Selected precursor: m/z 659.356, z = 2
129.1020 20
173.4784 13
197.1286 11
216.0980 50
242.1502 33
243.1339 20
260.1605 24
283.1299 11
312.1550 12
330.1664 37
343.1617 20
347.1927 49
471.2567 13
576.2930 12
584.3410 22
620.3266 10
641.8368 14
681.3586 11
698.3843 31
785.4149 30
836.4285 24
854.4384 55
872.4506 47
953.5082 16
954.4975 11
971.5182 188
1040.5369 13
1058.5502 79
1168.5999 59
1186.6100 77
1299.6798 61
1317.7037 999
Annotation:
y2 +QL 260.1605
y3 +S 347.1927
y6 +SSV 620.3266
b4 471.2567
b5 +L 584.3410
b6 +N 698.3843
b7 +S 785.4149
b8 +S 872.4506
b9 +V 971.5182
b10 +S 1058.5502
b11 +Q 1186.6100
y2-18 242.1502
y2-17 243.1339
y3-17 330.1664
b6-17 681.3586
b8-18 854.4384
b9-18 953.5082
b9-17 954.4975
b10-18 1040.5369
b11-18 1168.5999
prec 1317.7037
int. LND 343.1617
Putative peptide: KLNDLNSSVSQL, near certain
Modified residues: none | Elemental formula: C55H96N16O21 | Explained intensity: 89% | From protein: Mitogen-activated protein kinase 6 (MAPK6, Q16659) | Organism: Homo sapiens | Measured neutral mass: 1316.697 Da

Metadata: The sample originates from Homo sapiens. The sample: run type: fraction series; strain: SK-N-MC expressing HLA-A*02:01; material: cells; health: Ewing sarcoma; treatment: untreated; extract: HLA class I peptides (bb7.2 immunoprecipitation); fraction: 8. Measurement was carried out with no protease digestion. Analysis was carried out on Orbitrap Fusion.